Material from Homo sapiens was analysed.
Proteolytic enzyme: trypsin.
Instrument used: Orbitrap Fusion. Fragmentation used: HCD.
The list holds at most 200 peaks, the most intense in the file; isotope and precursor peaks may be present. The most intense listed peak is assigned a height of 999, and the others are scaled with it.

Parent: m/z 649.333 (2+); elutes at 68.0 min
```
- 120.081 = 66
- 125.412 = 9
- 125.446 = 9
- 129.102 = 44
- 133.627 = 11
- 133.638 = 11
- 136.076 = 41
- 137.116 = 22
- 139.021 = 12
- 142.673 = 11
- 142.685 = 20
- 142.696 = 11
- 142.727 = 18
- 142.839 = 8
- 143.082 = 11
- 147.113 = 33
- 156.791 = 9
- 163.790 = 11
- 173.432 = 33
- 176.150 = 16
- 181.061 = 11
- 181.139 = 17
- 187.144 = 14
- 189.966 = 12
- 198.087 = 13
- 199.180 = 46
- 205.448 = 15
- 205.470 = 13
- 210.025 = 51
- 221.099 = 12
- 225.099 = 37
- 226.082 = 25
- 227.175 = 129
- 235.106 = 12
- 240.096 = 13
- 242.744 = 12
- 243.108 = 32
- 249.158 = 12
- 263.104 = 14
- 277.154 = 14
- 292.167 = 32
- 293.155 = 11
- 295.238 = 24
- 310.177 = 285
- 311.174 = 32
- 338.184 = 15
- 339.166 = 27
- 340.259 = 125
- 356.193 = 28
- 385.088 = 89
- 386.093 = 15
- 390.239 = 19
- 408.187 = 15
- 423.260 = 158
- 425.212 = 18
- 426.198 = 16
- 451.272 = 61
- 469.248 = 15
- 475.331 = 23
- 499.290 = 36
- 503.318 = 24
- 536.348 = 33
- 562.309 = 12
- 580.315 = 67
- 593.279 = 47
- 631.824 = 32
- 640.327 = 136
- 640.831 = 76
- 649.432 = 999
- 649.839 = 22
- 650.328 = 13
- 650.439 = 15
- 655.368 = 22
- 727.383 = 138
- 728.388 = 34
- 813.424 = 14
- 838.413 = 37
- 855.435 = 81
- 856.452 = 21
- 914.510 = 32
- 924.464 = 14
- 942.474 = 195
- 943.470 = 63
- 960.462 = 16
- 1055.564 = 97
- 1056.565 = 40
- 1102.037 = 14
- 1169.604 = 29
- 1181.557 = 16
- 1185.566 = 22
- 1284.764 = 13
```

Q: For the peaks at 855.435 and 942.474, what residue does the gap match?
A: The interval measures 87.039 and matches serine (S), residue mass 87.032.

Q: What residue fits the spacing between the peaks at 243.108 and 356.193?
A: For a gap of 113.085, the match is leucine or isoleucine (L/I), with residue mass 113.084.

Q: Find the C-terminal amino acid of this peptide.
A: Arginine [R].

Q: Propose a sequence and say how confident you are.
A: QNLSQFEAQAR(+6.02) [0.99]

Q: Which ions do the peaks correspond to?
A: y(8) 942.47 | y(6) 727.38 | parent-H2O++ 640.33 | y(9) 1055.56 | y(7) 855.44 | parent-H2O++ isotope 640.83 | y(5) 580.32 | immonium F 120.08 | y(8) isotope 943.47 | y(4) 451.27 | y(9) isotope 1056.57 | y(7)-NH3 838.41 | b(2)-H2O 225.10 | y(6) isotope 728.39 | b(2) 243.11 | y(10) 1169.60 | b(3) 356.19 | b(3)-NH3 339.17 | b(2)-NH3 226.08 | b(4)-H2O 425.21 | y(1) 181.14 | b(4)-NH3 426.20 | b(3)-H2O 338.18 | y(8)-H2O 924.46 | y(5)-H2O 562.31

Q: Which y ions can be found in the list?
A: y1, y4, y5, y6, y7, y8, y9 and y10.

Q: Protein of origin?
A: Cleavage and polyadenylation specificity factor subunit 7 (CPSF7, Q8N684), residues 163 to 173.

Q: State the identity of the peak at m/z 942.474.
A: The m/z 942.474 peak is y(8), meaning the last 8 residues (SQFEAQAR), charge 1+.

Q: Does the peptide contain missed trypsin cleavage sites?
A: None.